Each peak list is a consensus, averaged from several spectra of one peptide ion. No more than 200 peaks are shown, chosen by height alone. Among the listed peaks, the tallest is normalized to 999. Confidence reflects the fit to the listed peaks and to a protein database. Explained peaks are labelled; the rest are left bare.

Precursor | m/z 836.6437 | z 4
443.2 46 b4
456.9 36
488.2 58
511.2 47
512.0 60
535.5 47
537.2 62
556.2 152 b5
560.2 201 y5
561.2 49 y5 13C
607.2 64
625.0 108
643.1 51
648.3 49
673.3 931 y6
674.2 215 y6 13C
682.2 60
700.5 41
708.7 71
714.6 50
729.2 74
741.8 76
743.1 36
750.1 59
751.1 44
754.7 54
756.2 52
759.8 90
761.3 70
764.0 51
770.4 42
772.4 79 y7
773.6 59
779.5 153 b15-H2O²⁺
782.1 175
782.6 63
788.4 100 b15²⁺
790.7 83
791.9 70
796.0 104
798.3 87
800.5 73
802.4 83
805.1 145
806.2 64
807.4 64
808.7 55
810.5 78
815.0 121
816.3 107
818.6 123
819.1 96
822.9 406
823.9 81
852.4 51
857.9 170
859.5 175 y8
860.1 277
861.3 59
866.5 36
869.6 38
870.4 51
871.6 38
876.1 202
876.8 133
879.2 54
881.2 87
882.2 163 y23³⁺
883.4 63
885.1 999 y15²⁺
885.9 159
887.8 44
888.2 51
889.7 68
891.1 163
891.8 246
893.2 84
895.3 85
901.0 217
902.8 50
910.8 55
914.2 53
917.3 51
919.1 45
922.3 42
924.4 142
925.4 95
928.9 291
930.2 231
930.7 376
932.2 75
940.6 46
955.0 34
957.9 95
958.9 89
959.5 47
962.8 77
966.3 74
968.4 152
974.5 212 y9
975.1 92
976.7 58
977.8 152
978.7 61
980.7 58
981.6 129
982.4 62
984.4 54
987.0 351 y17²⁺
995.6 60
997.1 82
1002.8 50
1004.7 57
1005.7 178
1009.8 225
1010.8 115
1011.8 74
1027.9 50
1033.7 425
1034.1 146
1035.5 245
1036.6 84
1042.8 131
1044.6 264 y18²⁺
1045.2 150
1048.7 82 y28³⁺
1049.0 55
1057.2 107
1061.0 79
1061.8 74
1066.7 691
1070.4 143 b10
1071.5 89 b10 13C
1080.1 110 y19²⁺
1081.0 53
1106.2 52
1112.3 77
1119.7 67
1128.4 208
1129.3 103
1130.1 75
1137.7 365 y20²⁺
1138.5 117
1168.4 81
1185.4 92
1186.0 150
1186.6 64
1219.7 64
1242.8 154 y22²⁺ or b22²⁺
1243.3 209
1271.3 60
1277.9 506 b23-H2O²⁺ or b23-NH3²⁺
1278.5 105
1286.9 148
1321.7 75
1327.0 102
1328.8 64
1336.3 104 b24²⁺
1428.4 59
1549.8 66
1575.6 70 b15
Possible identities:
1) VTLELSGC(+57.02)PIDADGFC(+57.02)PM(+15.99)DKFDSVLNEAVK: 99%
Taxon: Escherichia coli | Order not shown by the fragments: V1-T2, L3-E4, S6-G7, C8-I10, G14-F15, C16-F21, N26-K30

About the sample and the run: This one is from Escherichia coli. These are CID spectra. Fragment masses are of low resolution, good to about 0.5 m/z.